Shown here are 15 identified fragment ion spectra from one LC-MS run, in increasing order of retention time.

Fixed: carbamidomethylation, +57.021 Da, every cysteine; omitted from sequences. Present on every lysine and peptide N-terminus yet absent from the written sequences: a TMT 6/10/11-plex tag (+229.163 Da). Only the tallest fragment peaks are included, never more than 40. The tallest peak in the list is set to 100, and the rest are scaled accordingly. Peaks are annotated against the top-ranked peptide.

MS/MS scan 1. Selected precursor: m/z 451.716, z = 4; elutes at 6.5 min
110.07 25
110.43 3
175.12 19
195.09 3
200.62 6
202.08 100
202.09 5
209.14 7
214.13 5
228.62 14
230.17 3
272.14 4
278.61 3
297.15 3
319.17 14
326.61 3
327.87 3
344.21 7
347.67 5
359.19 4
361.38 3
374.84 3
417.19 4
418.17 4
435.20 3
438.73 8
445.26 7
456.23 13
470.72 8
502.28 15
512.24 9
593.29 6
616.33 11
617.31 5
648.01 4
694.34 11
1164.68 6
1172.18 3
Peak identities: 175.12 -> y(1) +R, 319.17 -> y(3) +GS, 456.23 -> y(4) +H, 228.62 -> y(4)^2, 593.29 -> y(5) +H, 297.15 -> y(5)^2, 694.34 -> y(6) +T, 347.67 -> y(6)^2, 470.72 -> y(8)^2 +M[Oxidation]V, 344.21 -> b(1) +N, 445.26 -> b(2) +T, 502.28 -> b(3) +G, 616.33 -> b(4) +N, 438.73 -> y(8)-CH4SO^2, 195.09 -> internal HG, 110.07 -> imm. H, 230.17 -> tag ion
Rank 1: NTGNTM[Oxidation]M[Oxidation]VTHHGSR
Assignment confidence: very high, 99%
Alternative assignments: none

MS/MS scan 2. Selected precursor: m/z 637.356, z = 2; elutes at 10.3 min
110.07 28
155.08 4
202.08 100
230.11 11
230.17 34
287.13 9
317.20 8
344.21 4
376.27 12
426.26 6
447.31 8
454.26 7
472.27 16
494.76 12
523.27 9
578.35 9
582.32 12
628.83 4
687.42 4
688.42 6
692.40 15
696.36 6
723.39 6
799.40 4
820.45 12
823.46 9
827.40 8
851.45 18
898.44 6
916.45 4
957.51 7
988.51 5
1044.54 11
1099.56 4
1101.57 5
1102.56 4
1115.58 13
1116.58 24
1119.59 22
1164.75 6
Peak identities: 376.27 -> y(1) +K, 447.31 -> y(2) +A, 578.35 -> y(3) +M, 692.40 -> y(4) +N, 820.45 -> y(5) +Q, 957.51 -> y(6) +H, 317.20 -> b(1) +S, 454.26 -> b(2) +H, 582.32 -> b(3) +Q, 696.36 -> b(4) +N, 827.40 -> b(5) +M, 898.44 -> b(6) +A, 426.26 -> a(2), 110.07 -> imm. H, 230.17 -> tag ion
Rank 1: SHQNMAK
Assignment confidence: very high, 99%
Alternative assignments: none

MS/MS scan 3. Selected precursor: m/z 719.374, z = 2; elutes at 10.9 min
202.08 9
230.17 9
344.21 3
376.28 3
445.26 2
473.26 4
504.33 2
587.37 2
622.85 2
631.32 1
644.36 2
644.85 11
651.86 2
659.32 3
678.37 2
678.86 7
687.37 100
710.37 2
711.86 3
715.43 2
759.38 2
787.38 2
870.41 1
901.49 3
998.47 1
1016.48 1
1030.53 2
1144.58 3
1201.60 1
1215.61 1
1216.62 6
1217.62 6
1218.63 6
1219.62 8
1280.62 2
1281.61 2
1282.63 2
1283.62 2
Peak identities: 376.28 -> y(1) +K, 504.33 -> y(2) +Q, 344.21 -> b(1) +N, 473.26 -> b(2) +E, 659.32 -> b(4) +GE, 787.38 -> b(5) +Q, 587.37 -> y(3)-CH4SO, 715.43 -> y(4)-CH4SO, 901.49 -> y(6)-CH4SO, 1030.53 -> y(7)-CH4SO, 870.41 -> b(6)-CH4SO, 998.47 -> b(7)-CH4SO, 445.26 -> a(2), 631.32 -> a(4), 759.38 -> a(5), 687.37 -> precursor-CH4SO^2, 710.37 -> precursor-H2O^2, 230.17 -> tag ion
Rank 1: NEGEQM[Oxidation]QK
Assignment confidence: high, 90%
Alternative assignments: none

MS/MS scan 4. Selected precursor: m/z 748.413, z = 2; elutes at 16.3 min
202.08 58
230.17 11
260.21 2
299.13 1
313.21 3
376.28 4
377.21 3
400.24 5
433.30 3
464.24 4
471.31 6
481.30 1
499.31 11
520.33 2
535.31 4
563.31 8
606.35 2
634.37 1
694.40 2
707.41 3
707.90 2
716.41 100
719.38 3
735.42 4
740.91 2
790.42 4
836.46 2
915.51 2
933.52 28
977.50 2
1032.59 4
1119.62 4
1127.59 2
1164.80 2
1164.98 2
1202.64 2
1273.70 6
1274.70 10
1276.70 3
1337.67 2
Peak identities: 376.28 -> y(1) +K, 433.30 -> y(2) +G, 520.33 -> y(3) +S, 634.37 -> y(4) +N, 735.42 -> y(5) +T, 836.46 -> y(6) +T, 933.52 -> y(7) +P, 1032.59 -> y(8) +V, 1119.62 -> y(9) +S, 377.21 -> b(1) +M[Oxidation], 464.24 -> b(2) +S, 563.31 -> b(3) +V, 915.51 -> y(7)-H2O, 400.24 -> b(2)-CH4SO, 499.31 -> b(3)-CH4SO, 535.31 -> a(3), 716.41 -> precursor-CH4SO^2, 230.17 -> tag ion
Rank 1: M[Oxidation]SVPTTNSGK
Assignment confidence: very high, 99%
Alternative assignments: none

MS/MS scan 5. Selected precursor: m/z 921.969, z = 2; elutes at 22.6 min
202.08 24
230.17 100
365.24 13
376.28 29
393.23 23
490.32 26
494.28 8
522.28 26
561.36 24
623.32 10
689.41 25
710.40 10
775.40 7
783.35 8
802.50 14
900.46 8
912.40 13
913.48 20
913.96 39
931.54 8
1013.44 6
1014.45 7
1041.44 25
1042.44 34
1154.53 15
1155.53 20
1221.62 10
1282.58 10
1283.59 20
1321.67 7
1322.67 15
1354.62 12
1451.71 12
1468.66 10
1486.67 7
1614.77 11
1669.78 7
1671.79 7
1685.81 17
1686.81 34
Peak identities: 376.28 -> y(1) +K, 490.32 -> y(2) +N, 561.36 -> y(3) +A, 689.41 -> y(4) +Q, 802.50 -> y(5) +I, 931.54 -> y(6) +E, 1321.67 -> y(9) +TCE, 393.23 -> b(1) +Y, 522.28 -> b(2) +E, 623.32 -> b(3) +T, 783.35 -> b(4) +C, 912.40 -> b(5) +E, 1041.44 -> b(6) +E, 1154.53 -> b(7) +I, 1282.58 -> b(8) +Q, 365.24 -> a(1), 494.28 -> a(2), 1013.44 -> a(6), 230.17 -> tag ion, 1014.45 -> a(6)+i, 1155.53 -> b(7)+i
Rank 1: YETCEEIQANK
Assignment confidence: very high, 99%
Alternative assignments: none

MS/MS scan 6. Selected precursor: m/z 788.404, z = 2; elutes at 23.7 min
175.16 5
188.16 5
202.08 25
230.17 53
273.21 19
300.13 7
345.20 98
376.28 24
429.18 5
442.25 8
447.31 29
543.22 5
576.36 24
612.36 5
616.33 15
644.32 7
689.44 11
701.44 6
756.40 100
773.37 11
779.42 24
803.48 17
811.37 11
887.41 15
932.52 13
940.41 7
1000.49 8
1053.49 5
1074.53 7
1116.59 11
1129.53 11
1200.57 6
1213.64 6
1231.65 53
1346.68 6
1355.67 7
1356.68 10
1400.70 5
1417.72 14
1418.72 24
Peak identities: 376.28 -> y(1) +K, 345.20 -> b(1) +D, 811.37 -> b(5), 940.41 -> b(6) +E, 1053.49 -> b(7) +L, 701.44 -> y(4)-CH4SO, 756.40 -> precursor-CH4SO^2, 230.17 -> tag ion
Rank 1: DTYSDELM[Oxidation]K
Assignment confidence: very high, 99%
Alternative assignments: none

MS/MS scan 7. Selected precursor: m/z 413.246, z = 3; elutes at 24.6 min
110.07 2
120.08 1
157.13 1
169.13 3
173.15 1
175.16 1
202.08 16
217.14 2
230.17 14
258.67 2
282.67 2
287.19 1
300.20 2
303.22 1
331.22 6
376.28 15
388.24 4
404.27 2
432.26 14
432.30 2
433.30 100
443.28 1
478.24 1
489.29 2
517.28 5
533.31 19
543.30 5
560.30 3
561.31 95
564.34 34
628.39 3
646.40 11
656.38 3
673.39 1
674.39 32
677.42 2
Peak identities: 376.28 -> y(1) +K, 433.30 -> y(2) +G, 564.34 -> y(3) +M, 282.67 -> y(3)^2, 677.42 -> y(4) +L, 331.22 -> b(1) +T, 432.26 -> b(2) +T, 561.31 -> b(3) +E, 674.39 -> b(4) +L, 543.30 -> b(3)-H2O, 656.38 -> b(4)-H2O, 303.22 -> a(1), 404.27 -> a(2), 533.31 -> a(3), 646.40 -> a(4), 230.17 -> tag ion
Rank 1: TTELMGK
Assignment confidence: very high, 99%
Alternative assignments: none

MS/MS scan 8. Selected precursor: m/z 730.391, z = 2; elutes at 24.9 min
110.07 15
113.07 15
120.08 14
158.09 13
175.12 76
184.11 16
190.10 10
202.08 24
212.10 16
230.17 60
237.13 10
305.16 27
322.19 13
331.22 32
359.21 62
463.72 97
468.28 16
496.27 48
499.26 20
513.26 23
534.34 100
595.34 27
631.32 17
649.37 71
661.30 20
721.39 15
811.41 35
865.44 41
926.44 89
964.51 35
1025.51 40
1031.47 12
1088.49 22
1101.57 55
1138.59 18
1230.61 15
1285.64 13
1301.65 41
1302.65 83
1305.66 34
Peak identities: 175.12 -> y(1) +R, 322.19 -> y(2) +F, 534.34 -> y(4) +VI, 649.37 -> y(5) +D, 865.44 -> y(7) +TD, 964.51 -> y(8) +V, 1101.57 -> y(9) +H, 359.21 -> b(1) +E, 496.27 -> b(2) +H, 595.34 -> b(3) +V, 811.41 -> b(5) +TD, 926.44 -> b(6) +D, 463.72 -> b(6)^2, 1025.51 -> b(7) +V, 513.26 -> b(7)^2, 1138.59 -> b(8) +I, 158.09 -> y(1)-NH3, 305.16 -> y(2)-NH3, 331.22 -> a(1), 468.28 -> a(2), 721.39 -> precursor-H2O^2, 237.13 -> internal HV, 110.07 -> imm. H, 120.08 -> imm. F, 230.17 -> tag ion
Rank 1: EHVTDDVIFR
Assignment confidence: very high, 99%
Alternative assignments: none

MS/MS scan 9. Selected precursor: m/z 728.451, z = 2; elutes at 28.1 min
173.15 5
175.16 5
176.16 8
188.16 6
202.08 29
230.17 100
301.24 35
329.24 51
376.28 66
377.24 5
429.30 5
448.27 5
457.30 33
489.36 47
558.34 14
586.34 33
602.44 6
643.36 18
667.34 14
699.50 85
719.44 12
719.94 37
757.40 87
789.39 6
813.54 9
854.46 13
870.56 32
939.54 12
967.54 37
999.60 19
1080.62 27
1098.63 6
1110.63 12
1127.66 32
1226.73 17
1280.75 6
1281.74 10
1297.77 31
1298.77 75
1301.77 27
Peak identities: 376.28 -> y(1) +K, 489.36 -> y(2) +L, 602.44 -> y(3) +I, 699.50 -> y(4) +P, 813.54 -> y(5) +N, 870.56 -> y(6) +G, 999.60 -> y(7) +E, 1127.66 -> y(8) +Q, 329.24 -> b(1) +V, 457.30 -> b(2) +Q, 586.34 -> b(3) +E, 643.36 -> b(4) +G, 757.40 -> b(5) +N, 854.46 -> b(6) +P, 967.54 -> b(7) +I, 1080.62 -> b(8) +L, 1110.63 -> y(8)-NH3, 301.24 -> a(1), 429.30 -> a(2), 558.34 -> a(3), 939.54 -> a(7), 719.44 -> precursor-H2O^2, 719.94 -> precursor-NH3^2, 230.17 -> tag ion
Rank 1: VQEGNPILK
Assignment confidence: very high, 99%
Alternative assignments: none

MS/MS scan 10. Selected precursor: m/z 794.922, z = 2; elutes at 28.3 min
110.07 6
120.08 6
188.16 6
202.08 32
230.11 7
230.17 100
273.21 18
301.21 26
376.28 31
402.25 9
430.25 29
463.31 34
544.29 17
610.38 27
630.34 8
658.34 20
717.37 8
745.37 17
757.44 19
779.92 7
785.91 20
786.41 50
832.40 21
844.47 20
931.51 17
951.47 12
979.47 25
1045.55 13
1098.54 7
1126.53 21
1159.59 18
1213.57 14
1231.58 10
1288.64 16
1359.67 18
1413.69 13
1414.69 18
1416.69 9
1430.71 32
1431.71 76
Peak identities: 376.28 -> y(1) +K, 463.31 -> y(2) +S, 610.38 -> y(3) +F, 757.44 -> y(4) +F, 844.47 -> y(5) +S, 931.51 -> y(6) +S, 1045.55 -> y(7) +N, 1159.59 -> y(8) +N, 1288.64 -> y(9) +E, 301.21 -> b(1) +A, 430.25 -> b(2) +E, 544.29 -> b(3) +N, 658.34 -> b(4) +N, 745.37 -> b(5) +S, 832.40 -> b(6) +S, 979.47 -> b(7) +F, 1126.53 -> b(8) +F, 1213.57 -> b(9) +S, 273.21 -> a(1), 402.25 -> a(2), 630.34 -> a(4), 717.37 -> a(5), 951.47 -> a(7), 1098.54 -> a(8), 785.91 -> precursor-H2O^2, 786.41 -> precursor-NH3^2, 120.08 -> imm. F, 230.17 -> tag ion
Rank 1: AENNSSFFSK
Assignment confidence: very high, 99%
Alternative assignments: none

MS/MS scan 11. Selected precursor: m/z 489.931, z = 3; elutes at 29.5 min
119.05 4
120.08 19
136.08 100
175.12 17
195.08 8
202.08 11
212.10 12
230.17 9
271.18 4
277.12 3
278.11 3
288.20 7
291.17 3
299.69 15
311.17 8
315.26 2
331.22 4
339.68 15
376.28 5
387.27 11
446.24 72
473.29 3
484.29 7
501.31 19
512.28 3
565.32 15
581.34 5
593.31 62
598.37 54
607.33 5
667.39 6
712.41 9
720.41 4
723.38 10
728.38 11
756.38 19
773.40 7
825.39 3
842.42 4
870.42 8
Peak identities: 175.12 -> y(1) +R, 288.20 -> y(2) +I, 387.27 -> y(3) +V, 501.31 -> y(4) +N, 598.37 -> y(5) +P, 299.69 -> y(5)^2, 712.41 -> y(6) +N, 331.22 -> b(1) +T, 446.24 -> b(2) +D, 593.31 -> b(3) +F, 756.38 -> b(4) +Y, 870.42 -> b(5) +N, 271.18 -> y(2)-NH3, 484.29 -> y(4)-NH3, 581.34 -> y(5)-NH3, 291.17 -> y(5)-NH3^2, 565.32 -> a(3), 728.38 -> a(4), 842.42 -> a(5), 212.10 -> internal NP, 278.11 -> internal YN, 311.17 -> internal PNV, 120.08 -> imm. F, 136.08 -> imm. Y, 230.17 -> tag ion
Rank 1: TDFYNPNVIR
Assignment confidence: very high, 99%
Alternative assignments: none

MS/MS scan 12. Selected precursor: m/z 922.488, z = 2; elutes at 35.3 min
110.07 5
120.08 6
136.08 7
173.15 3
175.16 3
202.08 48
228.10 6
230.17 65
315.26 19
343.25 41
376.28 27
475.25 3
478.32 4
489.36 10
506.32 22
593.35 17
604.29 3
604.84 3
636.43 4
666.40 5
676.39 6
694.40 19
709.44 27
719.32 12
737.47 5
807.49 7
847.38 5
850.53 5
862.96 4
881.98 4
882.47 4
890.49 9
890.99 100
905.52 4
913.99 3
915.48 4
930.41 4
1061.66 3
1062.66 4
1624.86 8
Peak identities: 376.28 -> y(1) +K, 489.36 -> y(2) +L, 636.43 -> y(3) +F, 737.47 -> y(4) +T, 475.25 -> b(3) +GGM, 604.29 -> b(4) +E, 719.32 -> b(5) +D, 847.38 -> b(6) +Q, 1061.66 -> y(7)-CH4SO, 930.41 -> b(7)-CH4SO, 890.49 -> precursor-CH4SO^2, 120.08 -> imm. F, 230.17 -> tag ion
Rank 1: GGMEDQM[Oxidation]ITFLK
Assignment confidence: high, 90%
Alternative assignments: none

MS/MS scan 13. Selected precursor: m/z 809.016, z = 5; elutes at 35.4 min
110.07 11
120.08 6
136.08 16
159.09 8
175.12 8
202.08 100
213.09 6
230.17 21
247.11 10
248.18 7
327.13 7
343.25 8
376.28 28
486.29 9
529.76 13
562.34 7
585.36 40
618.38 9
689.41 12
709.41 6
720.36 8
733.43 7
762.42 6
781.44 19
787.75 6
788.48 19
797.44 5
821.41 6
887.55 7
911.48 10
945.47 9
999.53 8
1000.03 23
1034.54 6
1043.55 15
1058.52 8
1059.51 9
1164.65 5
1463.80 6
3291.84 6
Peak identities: 376.28 -> y(1) +K, 618.38 -> y(4) +GAN, 689.41 -> y(5) +A, 788.48 -> y(6) +V, 887.55 -> y(7) +V, 999.53 -> y(17)^2, 486.29 -> b(2) +QQ, 585.36 -> b(3) +V, 797.44 -> b(5) +PD, 911.48 -> b(6) +N, 1058.52 -> b(7) +M[Oxidation], 1034.54 -> y(18)-NH3^2, 327.13 -> internal PDN, 110.07 -> imm. H, 136.08 -> imm. Y, 230.17 -> tag ion, 1059.51 -> b(7)+i
Rank 1: QQVPDNM[Oxidation]PSGMGSGVIISPDGYIISNNHVVAGANK
Assignment confidence: high, 90%
Alternative assignments: none

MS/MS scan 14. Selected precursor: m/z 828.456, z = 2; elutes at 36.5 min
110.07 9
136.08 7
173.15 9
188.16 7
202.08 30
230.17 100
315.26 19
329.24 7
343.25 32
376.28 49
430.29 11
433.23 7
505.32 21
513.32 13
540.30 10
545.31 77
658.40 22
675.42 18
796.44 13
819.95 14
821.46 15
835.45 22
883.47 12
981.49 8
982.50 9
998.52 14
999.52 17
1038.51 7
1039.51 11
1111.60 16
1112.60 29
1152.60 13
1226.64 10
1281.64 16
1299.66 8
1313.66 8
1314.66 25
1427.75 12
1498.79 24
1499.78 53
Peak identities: 376.28 -> y(1) +K, 505.32 -> y(2) +E, 675.42 -> y(4) +GL, 835.45 -> y(5) +C, 998.52 -> y(6) +Y, 1111.60 -> y(7) +L, 1313.66 -> y(9) +SD, 343.25 -> b(1) +L, 430.29 -> b(2) +S, 545.31 -> b(3) +D, 658.40 -> b(4) +L, 821.46 -> b(5) +Y, 981.49 -> b(6) +C, 1038.51 -> b(7) +G, 315.26 -> a(1), 136.08 -> imm. Y, 230.17 -> tag ion, 982.50 -> b(6)+i
Rank 1: LSDLYCGLEK
Assignment confidence: very high, 99%
Alternative assignments: none

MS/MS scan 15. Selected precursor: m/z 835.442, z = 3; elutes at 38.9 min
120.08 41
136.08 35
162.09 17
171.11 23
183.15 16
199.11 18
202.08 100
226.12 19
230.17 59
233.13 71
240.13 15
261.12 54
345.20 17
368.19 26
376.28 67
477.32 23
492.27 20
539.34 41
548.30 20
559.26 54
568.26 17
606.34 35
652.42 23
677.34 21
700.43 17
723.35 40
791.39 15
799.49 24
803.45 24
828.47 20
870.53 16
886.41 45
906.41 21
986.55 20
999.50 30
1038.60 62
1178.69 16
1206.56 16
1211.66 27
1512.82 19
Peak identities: 376.28 -> y(1) +K, 477.32 -> y(2) +T, 828.47 -> y(5) +STY, 1038.60 -> y(7) +PL, 548.30 -> b(4), 677.34 -> b(5) +E, 791.39 -> b(6) +N, 906.41 -> b(7) +D, 1206.56 -> b(10) +QTA, 120.08 -> imm. F, 136.08 -> imm. Y, 230.17 -> tag ion
Rank 1: GGGFENDQTAFIPLSTYTK
Assignment confidence: very high, 99%
Alternative assignments: none

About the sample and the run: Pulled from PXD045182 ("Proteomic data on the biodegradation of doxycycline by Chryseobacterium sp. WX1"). The sample was obtained from Chryseobacterium sp. P567. Recorded for this sample: strain: WX1; material: cells; time: 24 h; medium: doxycycline degradation medium. The peptides come from proteins digested with trypsin. MS instrument: Orbitrap Exploris 480 | fragmentation: HCD.